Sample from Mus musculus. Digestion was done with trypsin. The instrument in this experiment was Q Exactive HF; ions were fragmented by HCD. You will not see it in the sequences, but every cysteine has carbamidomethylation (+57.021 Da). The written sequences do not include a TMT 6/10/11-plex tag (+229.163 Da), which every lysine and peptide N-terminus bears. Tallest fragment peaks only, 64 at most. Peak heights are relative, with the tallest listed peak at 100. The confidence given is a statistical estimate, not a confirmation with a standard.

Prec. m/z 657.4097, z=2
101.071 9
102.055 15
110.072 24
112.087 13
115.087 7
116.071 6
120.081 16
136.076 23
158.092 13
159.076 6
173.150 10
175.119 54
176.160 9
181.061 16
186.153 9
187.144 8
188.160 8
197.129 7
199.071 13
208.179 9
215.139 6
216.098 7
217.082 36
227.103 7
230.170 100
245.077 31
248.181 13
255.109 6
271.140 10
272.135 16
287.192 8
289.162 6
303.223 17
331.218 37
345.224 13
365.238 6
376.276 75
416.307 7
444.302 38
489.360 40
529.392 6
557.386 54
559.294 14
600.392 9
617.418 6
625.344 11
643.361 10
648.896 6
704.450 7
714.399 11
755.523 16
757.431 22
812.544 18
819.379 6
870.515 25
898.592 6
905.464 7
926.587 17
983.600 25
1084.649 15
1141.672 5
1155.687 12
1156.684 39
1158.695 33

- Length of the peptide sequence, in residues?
  10 amino acid residues.

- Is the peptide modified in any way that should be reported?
  Modifications to report: none.

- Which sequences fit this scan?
  TLLVVGNVNR
Est. probability: 0.99
Next best: n/a

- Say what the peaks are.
  imm R-NH3 (112.087); y1-NH3+ (158.092); y1+ (175.119); cleaved tag (230.170); VGN internal (271.140); y2-NH3+ (272.135); y2+ (289.162); a1+ (303.223); b1+ (331.218); a2+ (416.307); b2+ (444.302); a3+ (529.392); b3+ (557.386); y5+ (559.294); parent-NH3++ (648.896); b5+ (755.523); y7+ (757.431); b6+ (812.544); y8+ (870.515); a7+ (898.592); b7+ (926.587); y9+ (983.600)

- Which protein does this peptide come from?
  Titin (Ttn, A2ASS6), residues 23703 to 23712.

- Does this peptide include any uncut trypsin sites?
  No, none.